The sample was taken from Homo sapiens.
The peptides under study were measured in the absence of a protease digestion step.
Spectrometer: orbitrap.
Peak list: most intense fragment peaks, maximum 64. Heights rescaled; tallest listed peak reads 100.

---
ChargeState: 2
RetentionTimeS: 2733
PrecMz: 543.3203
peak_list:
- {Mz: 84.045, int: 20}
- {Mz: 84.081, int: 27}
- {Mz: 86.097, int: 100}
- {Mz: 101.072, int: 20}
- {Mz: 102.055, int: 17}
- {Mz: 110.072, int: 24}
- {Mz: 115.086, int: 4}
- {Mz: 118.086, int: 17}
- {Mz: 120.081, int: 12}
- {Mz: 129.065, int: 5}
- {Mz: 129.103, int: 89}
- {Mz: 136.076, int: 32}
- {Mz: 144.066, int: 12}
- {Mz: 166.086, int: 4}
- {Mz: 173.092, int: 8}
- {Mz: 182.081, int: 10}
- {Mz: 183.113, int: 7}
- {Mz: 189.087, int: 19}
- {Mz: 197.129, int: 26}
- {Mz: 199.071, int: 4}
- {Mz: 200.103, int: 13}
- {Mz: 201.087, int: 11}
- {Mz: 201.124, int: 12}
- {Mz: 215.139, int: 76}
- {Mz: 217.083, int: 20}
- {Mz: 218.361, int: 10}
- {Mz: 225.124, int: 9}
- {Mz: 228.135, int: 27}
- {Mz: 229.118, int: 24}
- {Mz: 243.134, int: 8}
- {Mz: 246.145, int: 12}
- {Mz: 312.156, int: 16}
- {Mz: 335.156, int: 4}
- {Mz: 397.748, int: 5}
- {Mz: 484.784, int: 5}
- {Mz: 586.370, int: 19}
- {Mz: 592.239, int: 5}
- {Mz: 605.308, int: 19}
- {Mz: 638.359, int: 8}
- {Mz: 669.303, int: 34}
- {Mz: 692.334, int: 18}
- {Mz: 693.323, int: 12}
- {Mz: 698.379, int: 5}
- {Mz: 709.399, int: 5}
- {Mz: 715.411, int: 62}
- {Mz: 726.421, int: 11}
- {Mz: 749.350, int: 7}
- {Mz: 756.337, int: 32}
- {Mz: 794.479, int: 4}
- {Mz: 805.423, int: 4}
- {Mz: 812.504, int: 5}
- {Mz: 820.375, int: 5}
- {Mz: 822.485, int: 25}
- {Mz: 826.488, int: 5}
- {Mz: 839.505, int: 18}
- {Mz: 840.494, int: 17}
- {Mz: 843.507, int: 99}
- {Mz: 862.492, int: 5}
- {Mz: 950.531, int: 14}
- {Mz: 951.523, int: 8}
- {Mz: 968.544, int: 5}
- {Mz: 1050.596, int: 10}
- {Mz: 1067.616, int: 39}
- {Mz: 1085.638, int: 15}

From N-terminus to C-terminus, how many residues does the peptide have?
It contains 9 residues.

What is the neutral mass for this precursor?
Subtract 1.00728 from the m/z and multiply the result by 2: 1084.626 Da.

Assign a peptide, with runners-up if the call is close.
ELKERLAQV
Certainty: 99%
Other candidates: none

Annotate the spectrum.
84.05: imm E-H2O; 84.08: imm K-NH3; 86.10: imm L/I; 101.07: imm Q; 102.06: a1; 118.09: y1; 200.10: internal-AQ; 215.14: a2; 225.12: b2-H2O; 228.14: y2-H2O; 229.12: y2-NH3; 243.13: b2; 246.15: y2; 484.78: b8^2; 586.37: y5; 638.36: b5-H2O; 698.38: y6-NH3; 715.41: y6; 812.50: a7; 822.49: b7-H2O; 840.49: b7; 843.51: y7; 951.52: b8-NH3; 1085.64: precursor

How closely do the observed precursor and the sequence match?
A theoretical m/z of 543.3193 puts the error at +1.8 ppm.

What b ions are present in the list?
b2, b7 and b8.

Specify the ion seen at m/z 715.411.
The ion y6 accounts for m/z 715.411: the last 6 residues (ERLAQV), charge 1+.